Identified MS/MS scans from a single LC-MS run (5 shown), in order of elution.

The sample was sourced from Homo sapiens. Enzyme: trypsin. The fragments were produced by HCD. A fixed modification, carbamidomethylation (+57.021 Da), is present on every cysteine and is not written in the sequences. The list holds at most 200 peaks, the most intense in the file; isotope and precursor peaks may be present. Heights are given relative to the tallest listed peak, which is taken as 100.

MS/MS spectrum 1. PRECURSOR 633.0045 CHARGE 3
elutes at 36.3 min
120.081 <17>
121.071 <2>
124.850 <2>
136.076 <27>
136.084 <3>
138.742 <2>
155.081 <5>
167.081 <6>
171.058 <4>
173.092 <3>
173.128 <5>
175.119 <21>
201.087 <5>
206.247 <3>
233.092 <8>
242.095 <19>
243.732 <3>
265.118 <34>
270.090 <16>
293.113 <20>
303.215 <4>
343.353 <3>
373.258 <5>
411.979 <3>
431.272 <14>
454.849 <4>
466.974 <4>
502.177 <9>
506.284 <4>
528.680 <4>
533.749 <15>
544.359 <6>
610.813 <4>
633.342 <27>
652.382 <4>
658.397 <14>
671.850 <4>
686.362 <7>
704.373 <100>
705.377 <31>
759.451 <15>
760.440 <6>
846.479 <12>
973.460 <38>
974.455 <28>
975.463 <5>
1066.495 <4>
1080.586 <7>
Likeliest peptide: AEIM(ox)RSLSFSTNLQKR - high, 99%
PTMs: oxidation on M4; Elemental formula: C80H137N25O26S; Matched intensity: 20%; Cleavages seen: 9 of 15
Fragment annotation: imm. F (120.081) | a2 (173.092) | y1 (175.119) | b2 (201.087) | y2 (303.215) | y3 (431.272) | y4 (544.359) | y5 (658.397) | y6 (759.451) | y7 (846.479) | y9 (1080.586)

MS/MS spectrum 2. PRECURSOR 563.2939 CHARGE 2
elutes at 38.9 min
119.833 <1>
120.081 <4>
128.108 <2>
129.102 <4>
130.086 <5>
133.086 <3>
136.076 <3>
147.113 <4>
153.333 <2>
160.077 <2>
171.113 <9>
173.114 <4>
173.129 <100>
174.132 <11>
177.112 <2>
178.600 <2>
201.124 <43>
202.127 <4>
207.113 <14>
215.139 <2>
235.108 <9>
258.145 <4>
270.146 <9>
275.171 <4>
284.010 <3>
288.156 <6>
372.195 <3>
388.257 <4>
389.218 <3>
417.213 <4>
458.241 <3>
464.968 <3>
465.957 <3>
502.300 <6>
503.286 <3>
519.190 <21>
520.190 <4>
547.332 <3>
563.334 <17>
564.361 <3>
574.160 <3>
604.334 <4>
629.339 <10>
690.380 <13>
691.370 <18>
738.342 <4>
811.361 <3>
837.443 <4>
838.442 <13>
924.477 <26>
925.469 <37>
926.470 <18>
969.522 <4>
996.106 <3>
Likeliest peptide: SLSFSTN(deam)LQK - high, 99%
PTMs: deamidation on N7; Elemental formula: C49H80N12O18; Matched intensity: 66%; Cleavages seen: 8 of 9
Fragment annotation: imm. F (120.081) | y1-H2O (129.102) | y1-NH3 (130.086) | y1 (147.113) | a2 (173.129) | a2 M+1 (174.132) | b2 (201.124) | b2 M+1 (202.127) | internal SF-CO (207.113) | internal SF (235.108) | y2-NH3 (258.145) | b3-H2O (270.146) | y2 (275.171) | b3 (288.156) | y3 (388.257) | b4-H2O (417.213) | y4 (503.286) | y5 (604.334) | y6 (691.370) | b7 (738.342) | y7 (838.442) | y8 (925.469) | y8 M+1 (926.470)

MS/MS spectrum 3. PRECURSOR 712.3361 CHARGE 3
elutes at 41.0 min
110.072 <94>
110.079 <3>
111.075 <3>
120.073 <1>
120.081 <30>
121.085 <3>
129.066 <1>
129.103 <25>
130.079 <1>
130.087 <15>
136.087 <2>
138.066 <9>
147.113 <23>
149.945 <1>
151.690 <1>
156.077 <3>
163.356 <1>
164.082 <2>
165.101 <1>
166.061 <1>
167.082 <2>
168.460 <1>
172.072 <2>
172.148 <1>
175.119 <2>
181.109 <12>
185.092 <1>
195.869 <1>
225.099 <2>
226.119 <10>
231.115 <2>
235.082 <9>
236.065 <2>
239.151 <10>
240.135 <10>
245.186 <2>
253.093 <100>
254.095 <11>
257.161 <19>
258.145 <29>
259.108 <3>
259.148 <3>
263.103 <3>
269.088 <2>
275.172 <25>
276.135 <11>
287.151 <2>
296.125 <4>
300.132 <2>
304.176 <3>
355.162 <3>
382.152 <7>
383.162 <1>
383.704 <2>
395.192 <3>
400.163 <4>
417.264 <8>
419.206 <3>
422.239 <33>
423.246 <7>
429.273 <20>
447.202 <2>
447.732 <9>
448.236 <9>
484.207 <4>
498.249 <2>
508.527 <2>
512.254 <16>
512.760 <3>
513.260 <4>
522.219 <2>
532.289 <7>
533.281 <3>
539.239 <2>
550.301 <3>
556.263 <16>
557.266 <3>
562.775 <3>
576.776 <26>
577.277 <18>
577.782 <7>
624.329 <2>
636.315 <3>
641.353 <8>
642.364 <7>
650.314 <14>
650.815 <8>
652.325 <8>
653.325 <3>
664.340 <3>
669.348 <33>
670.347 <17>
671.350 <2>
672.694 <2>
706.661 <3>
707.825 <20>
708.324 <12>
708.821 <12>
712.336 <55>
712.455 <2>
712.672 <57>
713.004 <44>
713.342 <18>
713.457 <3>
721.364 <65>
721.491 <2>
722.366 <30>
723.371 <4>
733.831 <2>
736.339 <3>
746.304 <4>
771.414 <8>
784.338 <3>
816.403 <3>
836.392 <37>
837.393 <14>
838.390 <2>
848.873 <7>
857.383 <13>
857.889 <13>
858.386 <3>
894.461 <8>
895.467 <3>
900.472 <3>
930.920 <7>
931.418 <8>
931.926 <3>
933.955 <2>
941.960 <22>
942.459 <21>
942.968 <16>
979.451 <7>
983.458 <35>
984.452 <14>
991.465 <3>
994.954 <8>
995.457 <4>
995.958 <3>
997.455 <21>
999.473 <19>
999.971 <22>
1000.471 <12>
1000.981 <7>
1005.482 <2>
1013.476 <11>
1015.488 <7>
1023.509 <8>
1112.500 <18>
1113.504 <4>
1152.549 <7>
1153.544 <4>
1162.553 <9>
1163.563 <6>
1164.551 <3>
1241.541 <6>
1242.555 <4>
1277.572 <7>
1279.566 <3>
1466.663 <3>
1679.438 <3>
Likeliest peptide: HDFRIPQEEFDGNQFQK - high, 99%
PTMs: none; Elemental formula: C95H135N27O30; Matched intensity: 86%; Cleavages seen: 16 of 16
Fragment annotation: imm. H (110.072) | imm. H M+1 (111.075) | imm. F (120.081) | imm. F M+1 (121.085) | y1-H2O (129.103) | y1-NH3 (130.087) | y1 (147.113) | internal GN (172.072) | a2 (225.099) | internal PQ (226.119) | b2-H2O (235.082) | b2 (253.093) | b2 M+1 (254.095) | y2-H2O (257.161) | y2-NH3 (258.145) | y2-NH3 M+1 (259.148) | internal DF (263.103) | y2 (275.172) | internal QF (276.135) | internal GNQ (300.132) | internal FR (304.176) | internal PQE (355.162) | b3-H2O (382.152) | b6++ (383.704) | b3 (400.163) | internal FRI (417.264) | internal DFR (419.206) | y3 (422.239) | y3 M+1 (423.246) | internal GNQF (447.202) | b7++ (447.732) | b7++ M+1 (448.236) | internal PQEE (484.207) | b8++ (512.254) | b8++ M+1 (512.760) | b8++ M+2 (513.260) | y4-H2O (532.289) | y4-NH3 (533.281) | b4-NH3 (539.239) | y4 (550.301) | b4 (556.263) | b4 M+1 (557.266) | b9++ (576.776) | b9++ M+1 (577.277) | b9++ M+2 (577.782) | a5 (641.353) | b10++ (650.314) | b10++ M+1 (650.815) | b5-NH3 (652.325) | b5-NH3 M+1 (653.325) | y5 (664.340) | b5 (669.348) | b5 M+1 (670.347) | b5 M+2 (671.350) | prec-NH3+++ (706.661) | b11++ (707.825) | b11++ M+1 (708.324) | b11++ M+2 (708.821) | prec+++ (712.336) | prec+++ M+1 (712.672) | prec+++ M+2 (713.004) | prec+++ M+3 (713.342) | y6 (721.364) | y6 M+1 (722.366) | y6 M+2 (723.371) | y12++ (733.831) | b12++ (736.339) | internal PQEEFD (746.304) | y7 (836.392) | y7 M+1 (837.393) | y7 M+2 (838.390) | b14-NH3++ (848.873) | b14++ (857.383) | b14++ M+1 (857.889) | b14++ M+2 (858.386) | b7 (894.461) | b7 M+1 (895.467) | b15++ (930.920) | b15++ M+1 (931.418) | b15++ M+2 (931.926) | y15++ (941.960) | y15++ M+1 (942.459) | y15++ M+2 (942.968) | y8 (983.458) | y8 M+1 (984.452) | b16++ (994.954) | b16++ M+1 (995.457) | b16++ M+2 (995.958) | y16++ (999.473) | y16++ M+1 (999.971) | y16++ M+2 (1000.471) | y16++ M+3 (1000.981) | b8-H2O (1005.482) | b8 (1023.509) | y9 (1112.500) | y9 M+1 (1113.504) | b9 (1152.549) | b9 M+1 (1153.544) | y10 (1241.541) | y10 M+1 (1242.555) | y12 (1466.663)

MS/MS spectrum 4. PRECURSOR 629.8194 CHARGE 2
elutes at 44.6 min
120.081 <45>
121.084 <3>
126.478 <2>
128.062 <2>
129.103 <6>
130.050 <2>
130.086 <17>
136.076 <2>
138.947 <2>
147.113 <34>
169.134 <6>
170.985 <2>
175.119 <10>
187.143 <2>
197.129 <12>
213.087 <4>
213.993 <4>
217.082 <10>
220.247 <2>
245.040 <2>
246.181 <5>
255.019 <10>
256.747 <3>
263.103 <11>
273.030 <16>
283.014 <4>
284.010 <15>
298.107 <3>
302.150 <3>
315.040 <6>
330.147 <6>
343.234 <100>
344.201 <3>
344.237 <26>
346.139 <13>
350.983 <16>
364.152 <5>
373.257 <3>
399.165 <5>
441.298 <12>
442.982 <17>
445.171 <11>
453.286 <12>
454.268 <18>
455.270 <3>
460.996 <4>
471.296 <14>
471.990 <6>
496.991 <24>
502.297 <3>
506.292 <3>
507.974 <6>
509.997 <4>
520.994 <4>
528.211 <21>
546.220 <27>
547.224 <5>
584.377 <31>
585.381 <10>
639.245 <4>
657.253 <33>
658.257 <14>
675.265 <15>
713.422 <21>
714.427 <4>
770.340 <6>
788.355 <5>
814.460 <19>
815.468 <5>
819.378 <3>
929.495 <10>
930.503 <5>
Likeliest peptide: (pyro)-QAFDTELQPVK - high, 99%
PTMs: cyclisation to pyroglutamate on the N-terminus; Elemental formula: C57H87N13O19; Matched intensity: 74%; Cleavages seen: 8 of 10
Fragment annotation: imm. F (120.081) | imm. F M+1 (121.084) | y1-H2O (129.103) | y1-NH3 (130.086) | y1 (147.113) | internal PV-CO (169.134) | internal PV (197.129) | internal DT (217.082) | y2 (246.181) | internal FD (263.103) | a3 (302.150) | b3 (330.147) | y3 (343.234) | y3 M+1 (344.237) | internal FDT-H2O (346.139) | internal FDT (364.152) | b4 (445.171) | y4-H2O (453.286) | y4-NH3 (454.268) | y4-NH3 M+1 (455.270) | y4 (471.296) | b5-H2O (528.211) | b5 (546.220) | b5 M+1 (547.224) | y5 (584.377) | y5 M+1 (585.381) | b6-H2O (657.253) | b6-H2O M+1 (658.257) | b6 (675.265) | y6 (713.422) | y6 M+1 (714.427) | b7-H2O (770.340) | b7 (788.355) | y7 (814.460) | y7 M+1 (815.468) | y8 (929.495) | y8 M+1 (930.503)

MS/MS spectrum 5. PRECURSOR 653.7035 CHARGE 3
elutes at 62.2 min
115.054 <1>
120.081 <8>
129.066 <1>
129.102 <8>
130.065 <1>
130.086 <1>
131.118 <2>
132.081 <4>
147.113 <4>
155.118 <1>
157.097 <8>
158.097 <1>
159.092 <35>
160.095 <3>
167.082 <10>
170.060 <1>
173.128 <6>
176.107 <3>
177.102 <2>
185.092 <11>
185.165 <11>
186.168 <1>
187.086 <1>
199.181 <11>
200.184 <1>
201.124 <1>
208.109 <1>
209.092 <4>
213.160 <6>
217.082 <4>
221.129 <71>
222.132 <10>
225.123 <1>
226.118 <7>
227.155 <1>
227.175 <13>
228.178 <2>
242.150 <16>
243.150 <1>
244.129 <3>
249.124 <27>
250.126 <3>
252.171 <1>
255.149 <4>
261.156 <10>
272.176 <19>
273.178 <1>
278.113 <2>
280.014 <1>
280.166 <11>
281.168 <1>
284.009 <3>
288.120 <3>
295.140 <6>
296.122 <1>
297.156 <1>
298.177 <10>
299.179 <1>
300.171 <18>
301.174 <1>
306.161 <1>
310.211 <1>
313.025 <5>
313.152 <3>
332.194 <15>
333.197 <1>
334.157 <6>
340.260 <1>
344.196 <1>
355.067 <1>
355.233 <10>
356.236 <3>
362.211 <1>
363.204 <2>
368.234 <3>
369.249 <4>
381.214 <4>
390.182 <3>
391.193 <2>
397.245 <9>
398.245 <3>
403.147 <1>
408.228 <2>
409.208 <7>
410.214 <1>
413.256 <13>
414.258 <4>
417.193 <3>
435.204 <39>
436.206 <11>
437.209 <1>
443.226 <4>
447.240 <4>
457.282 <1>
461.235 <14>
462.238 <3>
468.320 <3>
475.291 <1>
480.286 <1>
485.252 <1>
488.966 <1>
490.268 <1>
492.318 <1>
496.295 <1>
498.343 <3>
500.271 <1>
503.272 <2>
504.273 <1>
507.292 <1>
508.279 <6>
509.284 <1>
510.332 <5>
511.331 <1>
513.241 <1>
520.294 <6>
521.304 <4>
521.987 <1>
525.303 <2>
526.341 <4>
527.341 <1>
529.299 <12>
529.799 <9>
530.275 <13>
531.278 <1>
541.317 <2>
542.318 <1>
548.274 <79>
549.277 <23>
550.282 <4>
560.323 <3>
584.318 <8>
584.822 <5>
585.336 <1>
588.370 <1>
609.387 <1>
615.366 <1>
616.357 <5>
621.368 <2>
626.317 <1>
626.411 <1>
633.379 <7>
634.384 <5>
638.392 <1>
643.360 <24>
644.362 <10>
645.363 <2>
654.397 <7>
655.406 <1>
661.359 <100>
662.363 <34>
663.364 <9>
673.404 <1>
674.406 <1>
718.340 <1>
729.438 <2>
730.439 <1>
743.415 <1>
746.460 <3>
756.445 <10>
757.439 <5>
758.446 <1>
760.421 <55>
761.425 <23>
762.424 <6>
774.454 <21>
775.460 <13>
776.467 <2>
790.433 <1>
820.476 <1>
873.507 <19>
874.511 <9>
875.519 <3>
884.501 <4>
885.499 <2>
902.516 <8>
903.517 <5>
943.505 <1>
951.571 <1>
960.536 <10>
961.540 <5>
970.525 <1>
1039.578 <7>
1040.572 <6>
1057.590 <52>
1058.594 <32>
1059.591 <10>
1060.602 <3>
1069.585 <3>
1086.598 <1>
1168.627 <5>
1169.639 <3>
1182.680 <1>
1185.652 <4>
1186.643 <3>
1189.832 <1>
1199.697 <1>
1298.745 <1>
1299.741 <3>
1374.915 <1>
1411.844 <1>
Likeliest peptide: TFWILIQPSIVISEANK - high, 99%
PTMs: none; Elemental formula: C93H147N21O25; Matched intensity: 76%; Cleavages seen: 13 of 16
Fragment annotation: imm. F (120.081) | y1-H2O (129.102) | y1-NH3 (130.086) | y1 (147.113) | internal PS-CO (157.097) | imm. W (159.092) | imm. W M+1 (160.095) | internal PS-H2O (167.082) | internal SI-CO (173.128) | internal PS (185.092) | internal IV-CO (185.165) | internal IV-CO M+1 (186.168) | internal IL-CO (199.181) | internal IL-CO M+1 (200.184) | internal SI (201.124) | internal IV (213.160) | internal SE (217.082) | a2 (221.129) | a2 M+1 (222.132) | internal QP (226.118) | internal IL (227.175) | internal IL M+1 (228.178) | internal IQ (242.150) | y2-NH3 (244.129) | b2 (249.124) | b2 M+1 (250.126) | y2 (261.156) | internal WI-CO (272.176) | internal WI-CO M+1 (273.178) | internal PSI-H2O (280.166) | internal PSI-H2O M+1 (281.168) | internal SEA (288.120) | internal QPS-H2O (295.140) | internal PSI (298.177) | internal PSI M+1 (299.179) | internal WI (300.171) | internal WI M+1 (301.174) | internal FW-CO (306.161) | internal QPS (313.152) | y3 (332.194) | y3 M+1 (333.197) | internal FW (334.157) | internal ILI (340.260) | internal LIQ (355.233) | internal LIQ M+1 (356.236) | internal PSIV (397.245) | internal PSIV M+1 (398.245) | internal WIL (413.256) | internal WIL M+1 (414.258) | b3-H2O (417.193) | b3 (435.204) | b3 M+1 (436.206) | b3 M+2 (437.209) | y4-H2O (443.226) | internal FWI (447.240) | y4 (461.235) | y4 M+1 (462.238) | internal ILIQ (468.320) | internal PSIVI (510.332) | internal PSIVI M+1 (511.331) | y10-H2O++ (520.294) | internal WILI (526.341) | internal WILI M+1 (527.341) | y10++ (529.299) | y10++ M+1 (529.799) | b4-H2O (530.275) | b4-H2O M+1 (531.278) | y5 (548.274) | y5 M+1 (549.277) | y5 M+2 (550.282) | internal FWIL (560.323) | y11-H2O++ (584.318) | y11-H2O++ M+1 (584.822) | b5-H2O (643.360) | b5-H2O M+1 (644.362) | b5-H2O M+2 (645.363) | a6 (746.460) | b6-H2O (756.445) | y7 (760.421) | y7 M+1 (761.425) | y7 M+2 (762.424) | b6 (774.454) | b6 M+1 (775.460) | b6 M+2 (776.467) | y8 (873.507) | y8 M+1 (874.511) | y8 M+2 (875.519) | b7-H2O (884.501) | b7-H2O M+1 (885.499) | b7 (902.516) | b7 M+1 (903.517) | y9-NH3 (943.505) | y9 (960.536) | y9 M+1 (961.540) | y10-H2O (1039.578) | y10 (1057.590) | y10 M+1 (1058.594) | y10 M+2 (1059.591) | y10 M+3 (1060.602) | b9 (1086.598) | y11-NH3 (1168.627) | y11-NH3 M+1 (1169.639) | y11 (1185.652) | b11 (1298.745) | b12 (1411.844)